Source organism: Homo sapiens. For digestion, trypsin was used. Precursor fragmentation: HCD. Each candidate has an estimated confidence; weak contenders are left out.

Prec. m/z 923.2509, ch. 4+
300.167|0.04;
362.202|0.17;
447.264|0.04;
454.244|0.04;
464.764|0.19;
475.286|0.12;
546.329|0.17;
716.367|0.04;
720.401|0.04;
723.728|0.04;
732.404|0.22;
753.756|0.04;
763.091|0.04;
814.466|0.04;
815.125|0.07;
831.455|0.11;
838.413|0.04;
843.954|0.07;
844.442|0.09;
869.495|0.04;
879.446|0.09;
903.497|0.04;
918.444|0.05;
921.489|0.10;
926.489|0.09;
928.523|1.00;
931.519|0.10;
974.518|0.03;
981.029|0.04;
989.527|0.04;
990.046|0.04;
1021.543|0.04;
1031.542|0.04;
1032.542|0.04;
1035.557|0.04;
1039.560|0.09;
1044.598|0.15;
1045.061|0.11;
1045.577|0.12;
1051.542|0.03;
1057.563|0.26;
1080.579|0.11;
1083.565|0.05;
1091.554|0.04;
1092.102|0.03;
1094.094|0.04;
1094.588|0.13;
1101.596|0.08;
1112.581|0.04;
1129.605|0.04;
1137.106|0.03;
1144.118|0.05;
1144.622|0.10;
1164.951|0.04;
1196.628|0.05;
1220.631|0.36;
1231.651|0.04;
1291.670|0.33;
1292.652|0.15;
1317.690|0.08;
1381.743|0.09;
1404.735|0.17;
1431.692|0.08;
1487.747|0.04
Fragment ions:
- 362.202: y4
- 475.286: y5 +I
- 546.329: y6 +A
- 732.404: y7 +W
- 928.523: y9 +PV
- 464.764: y9++
- 1057.563: y10 +E
- 1220.631: y11 +Y
- 1291.670: y12 +A
- 1404.735: y13 +L
- 931.519: b8
- 1044.598: b9 +I
- 843.954: b15++
- 1094.094: b19++
- 1381.743: b24++
- 921.489: b24+++
- 1039.560: y10-H2O
- 1051.542: y19-NH3++
- 1035.557: b18-H2O++
- 454.244: internal PVWA
Best match: VVFEQTKVIADNVKDWSKVVLAYEPVWAIGTGK
Match probability: 90%
Not ruled out: -
Molecular formula: C173H269N41O48 | Intensity explained: 59% | Species: Homo sapiens | Observed mass: 3688.974 Da